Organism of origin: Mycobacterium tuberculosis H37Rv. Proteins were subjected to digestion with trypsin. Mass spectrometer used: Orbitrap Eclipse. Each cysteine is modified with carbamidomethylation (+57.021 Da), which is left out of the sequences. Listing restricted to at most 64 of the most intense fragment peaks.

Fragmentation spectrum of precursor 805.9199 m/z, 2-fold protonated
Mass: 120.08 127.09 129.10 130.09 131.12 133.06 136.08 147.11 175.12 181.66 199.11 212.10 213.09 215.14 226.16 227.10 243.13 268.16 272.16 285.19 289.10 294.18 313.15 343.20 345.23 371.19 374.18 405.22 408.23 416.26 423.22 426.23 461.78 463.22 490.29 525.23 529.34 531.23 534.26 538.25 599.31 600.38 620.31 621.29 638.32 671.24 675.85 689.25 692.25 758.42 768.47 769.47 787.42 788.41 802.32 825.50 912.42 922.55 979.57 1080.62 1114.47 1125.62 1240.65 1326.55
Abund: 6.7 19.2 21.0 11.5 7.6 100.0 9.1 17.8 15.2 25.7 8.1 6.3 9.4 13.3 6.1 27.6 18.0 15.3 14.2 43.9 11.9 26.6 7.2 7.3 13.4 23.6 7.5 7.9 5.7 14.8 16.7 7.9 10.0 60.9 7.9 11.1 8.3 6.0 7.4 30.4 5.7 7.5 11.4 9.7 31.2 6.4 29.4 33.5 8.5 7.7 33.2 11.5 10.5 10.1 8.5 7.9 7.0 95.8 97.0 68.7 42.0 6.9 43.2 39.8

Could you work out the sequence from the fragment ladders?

Taking the precursor at m/z 805.9199 with its charge of 2+, we get a neutral mass of 1609.825 Da.

The y ions, taken from the C-terminus, build up from water plus a proton (19.018):
y1 175.12: +156.10 = R
y3 345.23: +170.11 = a gap that may be A + V, or G + L/I (this step gives no order)
y4 416.26: +71.03 = A
y5 529.34: +113.08 = L/I
y6 600.38: +71.04 = A
y8 768.47: +168.09 = a gap that may be A + P (this step gives no order)
y9 825.50: +57.03 = G
y10 922.55: +97.05 = P
y11 979.57: +57.02 = G
y12 1080.62: +101.05 = T
y13 1240.65: +160.03 = C(+57.02)
Step from the final y ion to the whole peptide (MH+): 370.18 = unidentified residues

The b ladder begins at 1.007 (a proton) and is read from the N-terminus:
b2 243.13: +242.12 = a gap that may be E + L/I, or K + N (this step gives no order)
b3 371.19: +128.06 = Q

Combined: [242.12]QCTGPG[168.09]ALA[170.11]R. These steps give only the mass of each gap. L stands for leucine or isoleucine, which have the same mass.

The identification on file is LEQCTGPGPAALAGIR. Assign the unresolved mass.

242.12 Da is LE, whose residues add up to 242.127.
168.09 Da is PA, whose residues add up to 168.090.
170.11 Da is GI, whose residues add up to 170.106.
The whole peptide comes to 1609.825 Da, against 1609.825 measured.

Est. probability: 0.99
Ions assigned:
- 175.12: y1
- 212.10: int GPG
- 215.14: a2
- 243.13: b2
- 313.15: int TGPG
- 343.20: a3
- 345.23: y3
- 371.19: b3
- 416.26: y4
- 461.78: y10++
- 490.29: y11++
- 529.34: y5
- 600.38: y6
- 675.85: y14-H2O++
- 768.47: y8
- 825.50: y9
- 922.55: y10
- 979.57: y11
- 1080.62: y12
- 1240.65: y13